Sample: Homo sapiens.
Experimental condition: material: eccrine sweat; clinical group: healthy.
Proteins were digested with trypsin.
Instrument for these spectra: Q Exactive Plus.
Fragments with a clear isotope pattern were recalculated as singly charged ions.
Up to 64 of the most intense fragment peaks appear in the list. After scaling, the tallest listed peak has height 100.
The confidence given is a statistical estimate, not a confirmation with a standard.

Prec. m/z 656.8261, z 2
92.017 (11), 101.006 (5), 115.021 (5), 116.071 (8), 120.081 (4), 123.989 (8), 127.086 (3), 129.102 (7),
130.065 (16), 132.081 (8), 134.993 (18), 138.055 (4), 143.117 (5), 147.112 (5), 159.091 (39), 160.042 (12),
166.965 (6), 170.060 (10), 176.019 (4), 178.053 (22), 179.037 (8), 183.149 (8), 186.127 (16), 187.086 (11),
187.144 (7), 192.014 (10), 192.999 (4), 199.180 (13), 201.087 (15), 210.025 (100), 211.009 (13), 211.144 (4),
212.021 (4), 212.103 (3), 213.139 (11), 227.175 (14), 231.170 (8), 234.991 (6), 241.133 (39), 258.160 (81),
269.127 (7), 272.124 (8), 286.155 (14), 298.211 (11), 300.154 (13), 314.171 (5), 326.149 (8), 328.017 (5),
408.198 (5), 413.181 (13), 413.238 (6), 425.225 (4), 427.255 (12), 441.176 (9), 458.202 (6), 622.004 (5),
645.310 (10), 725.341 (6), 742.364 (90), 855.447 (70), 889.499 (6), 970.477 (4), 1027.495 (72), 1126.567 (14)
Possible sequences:
1. WVGDLPNGRVCP - 99%
Modifications: none; Formula: C58H89N17O16S; Error: -1.3 ppm; Explained intensity: 45%; Bonds covered: 7 of 11; Protein's organism: Homo sapiens; Measured neutral mass: 1311.638 Da
Assigned peaks:
742.364 y7
258.160 a2
1027.495 y10
855.447 y8
159.091 immonium W
1126.567 y11
286.155 b2
645.310 y6
272.124 int(VGD)
183.149 int(LP-CO)
116.071 y1
725.341 y7-NH3
458.202 b4
425.225 int(PNGR)
211.144 int(LP)
970.477 y9
212.103 int(PN)